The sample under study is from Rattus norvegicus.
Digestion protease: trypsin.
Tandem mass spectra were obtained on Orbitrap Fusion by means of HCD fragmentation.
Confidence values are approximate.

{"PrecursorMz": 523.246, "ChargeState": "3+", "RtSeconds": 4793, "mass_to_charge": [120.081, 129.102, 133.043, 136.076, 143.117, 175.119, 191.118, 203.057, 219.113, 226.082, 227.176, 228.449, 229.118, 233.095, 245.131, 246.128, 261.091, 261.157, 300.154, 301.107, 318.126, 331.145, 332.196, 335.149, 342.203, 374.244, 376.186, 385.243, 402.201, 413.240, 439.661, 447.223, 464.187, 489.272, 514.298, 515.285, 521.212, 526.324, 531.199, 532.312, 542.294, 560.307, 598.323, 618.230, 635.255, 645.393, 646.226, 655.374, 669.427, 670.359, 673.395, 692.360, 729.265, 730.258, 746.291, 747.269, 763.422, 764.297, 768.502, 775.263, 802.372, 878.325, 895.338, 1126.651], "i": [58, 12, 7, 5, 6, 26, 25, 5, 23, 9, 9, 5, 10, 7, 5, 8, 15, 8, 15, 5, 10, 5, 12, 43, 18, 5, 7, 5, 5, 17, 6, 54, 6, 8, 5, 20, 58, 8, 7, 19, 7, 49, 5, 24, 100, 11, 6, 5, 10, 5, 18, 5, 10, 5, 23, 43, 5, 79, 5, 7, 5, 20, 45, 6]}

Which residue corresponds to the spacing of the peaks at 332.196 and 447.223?
The spacing comes out at 115.027. That corresponds to aspartate (D), residue mass 115.027.

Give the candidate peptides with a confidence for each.
FALDLLMENGEC[Carbamidomethyl]R
Probability: 99%

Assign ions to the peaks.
{"120.081": "F immonium", "133.043": "C(cam) immonium", "175.119": "y(1)", "191.118": "a(2)", "219.113": "b(2)", "227.176": "int(LL)", "229.118": "int(LD)", "233.095": "int(ME-CO)", "245.131": "int(LM)", "261.091": "int(ME)", "300.154": "int(ALD)", "332.196": "b(3)", "335.149": "y(2)", "342.203": "int(LDL)", "413.240": "int(ALDL)", "439.661": "y(7)-NH3++", "447.223": "b(4)", "464.187": "y(3)", "521.212": "y(4)", "532.312": "a(5)", "542.294": "b(5)-H2O", "560.307": "b(5)", "618.230": "y(5)-NH3", "635.255": "y(5)", "645.393": "a(6)", "655.374": "b(6)-H2O", "673.395": "b(6)", "746.291": "y(6)-H2O", "747.269": "y(6)-NH3", "764.297": "y(6)", "895.338": "y(7)"}